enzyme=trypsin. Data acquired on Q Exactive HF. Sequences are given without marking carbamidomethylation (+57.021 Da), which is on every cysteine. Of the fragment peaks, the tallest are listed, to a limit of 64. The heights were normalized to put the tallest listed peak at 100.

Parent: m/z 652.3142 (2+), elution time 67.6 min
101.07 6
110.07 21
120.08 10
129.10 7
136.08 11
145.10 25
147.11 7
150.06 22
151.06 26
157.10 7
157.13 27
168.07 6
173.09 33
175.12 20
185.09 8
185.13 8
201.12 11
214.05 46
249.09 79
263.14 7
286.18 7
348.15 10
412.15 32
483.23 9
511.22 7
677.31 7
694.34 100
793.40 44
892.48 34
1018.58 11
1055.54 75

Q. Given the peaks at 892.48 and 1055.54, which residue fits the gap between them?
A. Gap: 163.06 | Match: tyrosine (Y) | Residue mass: 163.06

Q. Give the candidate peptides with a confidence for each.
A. TM[+15.9949]YVVPFSMGR
ID confidence: 99%

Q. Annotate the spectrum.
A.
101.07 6 n/a
110.07 21 n/a
120.08 10 imm. F
129.10 7 n/a
136.08 11 imm. Y
145.10 25 n/a
147.11 7 n/a
150.06 22 n/a
151.06 26 n/a
157.10 7 n/a
157.13 27 n/a
168.07 6 n/a
173.09 33 n/a
175.12 20 y1
185.09 8 b2-64
185.13 8 n/a
201.12 11 n/a
214.05 46 n/a
249.09 79 b2
263.14 7 YV internal
286.18 7 n/a
348.15 10 b3-64
412.15 32 b3
483.23 9 a4
511.22 7 b4
677.31 7 y6-17
694.34 100 y6
793.40 44 y7
892.48 34 y8
1018.58 11 n/a
1055.54 75 y9

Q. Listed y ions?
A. y1, y6, y7, y8 and y9.

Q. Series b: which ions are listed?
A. b2, b3 and b4.